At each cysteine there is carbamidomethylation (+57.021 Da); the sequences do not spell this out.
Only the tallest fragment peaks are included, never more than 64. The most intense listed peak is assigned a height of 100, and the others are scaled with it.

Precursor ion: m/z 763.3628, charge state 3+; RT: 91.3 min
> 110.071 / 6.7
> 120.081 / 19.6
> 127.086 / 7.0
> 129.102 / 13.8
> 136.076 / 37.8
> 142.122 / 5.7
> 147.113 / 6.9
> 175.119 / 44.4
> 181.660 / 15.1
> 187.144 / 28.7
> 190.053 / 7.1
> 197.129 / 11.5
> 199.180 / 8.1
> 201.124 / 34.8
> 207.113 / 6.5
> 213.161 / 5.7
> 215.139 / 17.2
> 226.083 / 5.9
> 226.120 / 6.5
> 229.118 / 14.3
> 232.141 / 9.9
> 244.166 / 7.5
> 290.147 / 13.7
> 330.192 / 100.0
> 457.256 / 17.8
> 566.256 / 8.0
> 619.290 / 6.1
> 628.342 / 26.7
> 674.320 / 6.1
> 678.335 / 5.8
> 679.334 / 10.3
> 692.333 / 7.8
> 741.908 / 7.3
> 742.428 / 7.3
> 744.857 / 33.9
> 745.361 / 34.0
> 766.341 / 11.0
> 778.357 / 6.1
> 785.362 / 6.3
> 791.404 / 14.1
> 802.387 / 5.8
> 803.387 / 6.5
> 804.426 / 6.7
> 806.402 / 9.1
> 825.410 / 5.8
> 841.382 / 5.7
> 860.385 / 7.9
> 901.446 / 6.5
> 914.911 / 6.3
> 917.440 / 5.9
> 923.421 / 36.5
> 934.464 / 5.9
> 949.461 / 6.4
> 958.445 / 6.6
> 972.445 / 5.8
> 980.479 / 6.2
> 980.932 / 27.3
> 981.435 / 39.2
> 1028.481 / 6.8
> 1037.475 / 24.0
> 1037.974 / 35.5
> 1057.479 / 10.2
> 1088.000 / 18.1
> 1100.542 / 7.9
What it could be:
  ITLDGNADFRQPGHAEFEDR (confidence 99%)
Calculated monoisotopic mass: 2287.0618 Da
Matched intensity: 46%
Cleavages seen: 10 of 19
From protein: Succinate--CoA ligase [ADP-forming] subunit beta (sucC, P9WGC5)
Taxon: Mycobacterium tuberculosis
Precursor neutral mass: 2287.067 Da
Order not fixed by the main ion series: G5-D8, F9-Q11, P12-H14, A15-E16, F17-E18
Peaks accounted for: 110.071 (imm. H); 120.081 (imm. F); 175.119 (y1+); 187.144 (a2+); 197.129 (b2-H2O+); 215.139 (b2+); 290.147 (y2+); 566.256 (y4+); 744.857 (y12++); 745.361 (y12++ 13C); 766.341 (y6+); 914.911 (y16-NH3++); 923.421 (y16++); 980.932 (y17++); 981.435 (y17++ 13C); 1028.481 (y18-H2O++); 1037.475 (y18++); 1037.974 (y18++ 13C); 1057.479 (y9+); 1088.000 (y19++)
Likely co-fragmented peptide: GVFVLAATSNPEGAAVQNAAADGR [z=3] - 232.141 (y2+); 674.320 (y7+); 802.387 (y8+); 901.446 (y9+); 1100.542 (y12+)

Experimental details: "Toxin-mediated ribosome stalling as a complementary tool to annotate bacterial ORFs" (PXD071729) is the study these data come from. Sample: Mycobacterium tuberculosis H37Rv. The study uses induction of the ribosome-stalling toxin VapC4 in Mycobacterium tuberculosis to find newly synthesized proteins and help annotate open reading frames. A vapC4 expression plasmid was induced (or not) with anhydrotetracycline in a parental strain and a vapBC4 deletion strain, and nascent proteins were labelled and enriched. Enzyme: trypsin. Spectra were acquired on Orbitrap Eclipse.